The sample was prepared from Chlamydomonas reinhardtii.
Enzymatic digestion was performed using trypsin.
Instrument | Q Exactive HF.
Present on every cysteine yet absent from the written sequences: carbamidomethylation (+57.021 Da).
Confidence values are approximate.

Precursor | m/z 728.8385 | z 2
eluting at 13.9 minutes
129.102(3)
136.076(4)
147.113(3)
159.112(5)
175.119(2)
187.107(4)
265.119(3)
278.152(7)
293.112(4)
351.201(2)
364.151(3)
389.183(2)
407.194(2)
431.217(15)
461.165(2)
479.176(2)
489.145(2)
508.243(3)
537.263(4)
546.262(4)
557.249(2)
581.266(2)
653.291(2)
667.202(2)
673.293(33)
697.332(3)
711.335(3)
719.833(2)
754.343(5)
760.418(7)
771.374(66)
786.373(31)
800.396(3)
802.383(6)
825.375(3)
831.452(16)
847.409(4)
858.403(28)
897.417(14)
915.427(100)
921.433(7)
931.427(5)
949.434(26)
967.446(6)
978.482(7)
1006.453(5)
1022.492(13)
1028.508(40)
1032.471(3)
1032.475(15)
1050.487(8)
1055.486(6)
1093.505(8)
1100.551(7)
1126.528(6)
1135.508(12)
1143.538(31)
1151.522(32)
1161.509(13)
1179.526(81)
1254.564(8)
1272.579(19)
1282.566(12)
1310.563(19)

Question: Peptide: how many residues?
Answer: 12 amino acid residues.

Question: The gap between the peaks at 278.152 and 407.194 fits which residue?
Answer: Gap of 129.042 observed, consistent with residue mass 129.043 for glutamate (E).

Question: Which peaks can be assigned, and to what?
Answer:
mz,ion
147.113,y1
278.152,y2
407.194,y3
508.243,y4
673.293,b6
786.373,b7
949.434,b8
1050.487,b9
1179.526,b10
1310.563,b11
129.102,y1-H2O
389.183,y3-H2O
653.291,y5-H2O
931.427,b8-H2O
1032.475,b9-H2O
1161.509,b10-H2O
581.266,b10-H2O 2+
1022.492,a9
1282.566,a11
719.833,p-H2O 2+
136.076,imm(Y)

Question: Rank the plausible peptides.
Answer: TREGNDLYTEMK
Estimated confidence: high
Also possible: none in contention

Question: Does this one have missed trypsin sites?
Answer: 1, after R2.

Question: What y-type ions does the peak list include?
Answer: y1, y2, y3 and y4.

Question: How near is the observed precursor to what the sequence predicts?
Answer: Error in ppm: -2.7 (calculated m/z 728.8405).